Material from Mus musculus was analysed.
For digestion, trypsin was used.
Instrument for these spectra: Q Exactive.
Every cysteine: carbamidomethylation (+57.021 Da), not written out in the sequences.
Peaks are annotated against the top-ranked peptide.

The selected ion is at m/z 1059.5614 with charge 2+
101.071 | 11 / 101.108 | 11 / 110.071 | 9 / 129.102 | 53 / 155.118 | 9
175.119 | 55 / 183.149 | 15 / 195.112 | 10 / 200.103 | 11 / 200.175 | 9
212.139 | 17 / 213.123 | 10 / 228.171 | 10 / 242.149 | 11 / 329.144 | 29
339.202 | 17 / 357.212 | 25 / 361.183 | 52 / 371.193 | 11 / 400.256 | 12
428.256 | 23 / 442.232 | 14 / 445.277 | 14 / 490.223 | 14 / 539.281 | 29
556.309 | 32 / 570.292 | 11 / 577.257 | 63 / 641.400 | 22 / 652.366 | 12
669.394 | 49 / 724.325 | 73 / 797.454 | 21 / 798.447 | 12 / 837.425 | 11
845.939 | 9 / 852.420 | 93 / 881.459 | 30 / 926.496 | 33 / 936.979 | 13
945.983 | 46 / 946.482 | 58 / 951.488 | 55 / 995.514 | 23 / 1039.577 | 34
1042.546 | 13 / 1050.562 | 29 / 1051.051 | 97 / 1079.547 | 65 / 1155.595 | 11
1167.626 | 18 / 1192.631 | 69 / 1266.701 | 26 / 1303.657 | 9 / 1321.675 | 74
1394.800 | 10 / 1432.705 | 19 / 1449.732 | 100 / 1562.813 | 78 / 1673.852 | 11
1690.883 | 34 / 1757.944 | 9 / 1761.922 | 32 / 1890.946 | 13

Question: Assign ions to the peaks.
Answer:
ion	m/z
y(1) +R	175.119
y(3) +GE	361.183
y(4) +E	490.223
y(5) +S	577.257
y(6) +F	724.325
y(7) +K	852.420
y(8) +V	951.488
y(9) +Q	1079.547
y(10) +L	1192.631
y(11) +E	1321.675
y(12) +Q	1449.732
y(13) +L	1562.813
y(14) +Q	1690.883
y(14)(2+)	845.939
y(15) +A	1761.922
y(15)(2+)	881.459
y(16) +E	1890.946
y(16)(2+)	945.983
y(17)(2+) +V	995.514
b(2) +KV	228.171
b(3) +E	357.212
b(5) +AQ	556.309
b(6) +L	669.394
b(7) +Q	797.454
b(8) +E	926.496
b(9) +L	1039.577
b(10) +Q	1167.626
b(11) +V	1266.701
b(12) +K	1394.800
b(15) +FSE	1757.944
y(11)-H2O	1303.657
y(12)-NH3	1432.705
y(14)-NH3	1673.852
y(14)-NH3(2+)	837.425
y(16)-H2O(2+)	936.979
b(3)-H2O	339.202
b(5)-NH3	539.281
b(6)-NH3	652.366
a(1)	101.108
a(2)	200.175
a(6)	641.400
parent-H2O(2+)	1050.562
parent-NH3(2+)	1051.051
int. AQ	200.103
int. QL	242.149
int. EAQ	329.144
int. LQE	371.193
int. EAQL	442.232
Q immonium	101.071
y(16)(2+)+i	946.482

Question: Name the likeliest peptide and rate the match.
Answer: KVEAQLQELQVKFSEGER
Confidence: 0.99
Competing matches: none in contention

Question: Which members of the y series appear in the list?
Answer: y1, y3, y4, y5, y6, y7, y8, y9, y10, y11, y12, y13, y14, y15, y16 and y17.

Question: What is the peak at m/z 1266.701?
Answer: The signal at m/z 1266.701 corresponds to b(11), namely the first 11 residues (KVEAQLQELQV), charge 1+.

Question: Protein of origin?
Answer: Myosin-9 (Myh9, Q8VDD5), residues 1249 to 1266.

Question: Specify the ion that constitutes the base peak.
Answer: The signal at m/z 1449.732 corresponds to y(12), namely the last 12 residues (QELQVKFSEGER), charge 1+.